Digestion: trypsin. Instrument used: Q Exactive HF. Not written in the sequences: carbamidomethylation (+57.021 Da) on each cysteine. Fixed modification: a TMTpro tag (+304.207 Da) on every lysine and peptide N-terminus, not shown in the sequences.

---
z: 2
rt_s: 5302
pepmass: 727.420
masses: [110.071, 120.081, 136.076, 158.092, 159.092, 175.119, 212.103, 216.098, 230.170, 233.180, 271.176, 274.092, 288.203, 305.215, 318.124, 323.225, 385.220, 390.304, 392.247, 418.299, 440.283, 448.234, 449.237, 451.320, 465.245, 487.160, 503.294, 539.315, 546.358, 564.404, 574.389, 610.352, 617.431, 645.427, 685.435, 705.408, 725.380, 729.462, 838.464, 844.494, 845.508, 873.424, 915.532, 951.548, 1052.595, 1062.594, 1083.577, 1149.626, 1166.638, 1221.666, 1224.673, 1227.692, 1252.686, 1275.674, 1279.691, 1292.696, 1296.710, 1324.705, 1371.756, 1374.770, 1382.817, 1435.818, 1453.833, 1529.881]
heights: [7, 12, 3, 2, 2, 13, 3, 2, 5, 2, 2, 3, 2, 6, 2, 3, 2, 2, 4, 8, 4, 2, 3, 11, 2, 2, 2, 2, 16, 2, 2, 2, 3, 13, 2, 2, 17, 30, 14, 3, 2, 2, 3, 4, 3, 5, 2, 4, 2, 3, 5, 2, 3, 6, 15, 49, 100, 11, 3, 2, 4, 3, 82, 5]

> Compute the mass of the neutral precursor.
1452.825 Da, found by subtracting 1.00728 from the m/z and multiplying the difference by 2.

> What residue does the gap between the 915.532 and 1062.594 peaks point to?
Delta = 147.062; match: phenylalanine (F) (residue mass 147.068).

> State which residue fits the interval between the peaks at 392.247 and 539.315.
The residue mass of phenylalanine (F) is 147.068, which matches the gap of 147.068.

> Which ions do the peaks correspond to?
immonium F (120.081); y1-17 (158.092); y1 (175.119); y2-17 (271.176); y2 (288.203); intact tag (305.215); y3-17 (385.220); b1 (392.247); y4 (503.294); b2 (539.315); b3 (610.352); b4 (725.380); y6 (729.462); b5 (838.464); y7 (844.494); y8 (915.532); b6 (951.548); b7 (1052.595); y9 (1062.594); b8 (1166.638); p (1453.833)

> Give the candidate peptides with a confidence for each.
SFADLITNLR (99%)